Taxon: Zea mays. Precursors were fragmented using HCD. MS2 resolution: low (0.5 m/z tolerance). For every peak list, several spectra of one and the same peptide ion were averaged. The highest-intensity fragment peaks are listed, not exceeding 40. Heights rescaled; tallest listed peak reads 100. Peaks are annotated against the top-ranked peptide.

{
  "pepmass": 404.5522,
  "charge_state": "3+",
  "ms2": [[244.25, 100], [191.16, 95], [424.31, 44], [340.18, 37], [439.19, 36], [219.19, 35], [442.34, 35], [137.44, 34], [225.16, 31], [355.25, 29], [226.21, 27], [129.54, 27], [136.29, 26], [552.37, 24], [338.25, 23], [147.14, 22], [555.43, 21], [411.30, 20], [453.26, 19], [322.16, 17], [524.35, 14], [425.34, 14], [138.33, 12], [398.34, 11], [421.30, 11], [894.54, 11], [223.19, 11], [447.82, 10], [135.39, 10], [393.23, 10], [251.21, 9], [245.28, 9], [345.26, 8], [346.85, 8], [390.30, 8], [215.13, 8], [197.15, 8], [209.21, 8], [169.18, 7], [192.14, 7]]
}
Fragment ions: y1 +K 147.14; y2 +P 244.25; y3 +T 345.26; y4 +P 442.34; y5 +I 555.43; y6++ +H 346.85; y7++ +S 390.30; y8 +D 894.54; y8++ 447.82; b2 +AF 219.19; y4-H2O 424.31; b10-H2O++ 524.35; a2 191.16
Call: AFVDSHIPTPK
How sure: secure, 99%
Formula: C56H86N14O16
Calculated mass: 1210.6346 Da
Cleavages seen: 9 of 10
Stretches of unproven order: A1-F2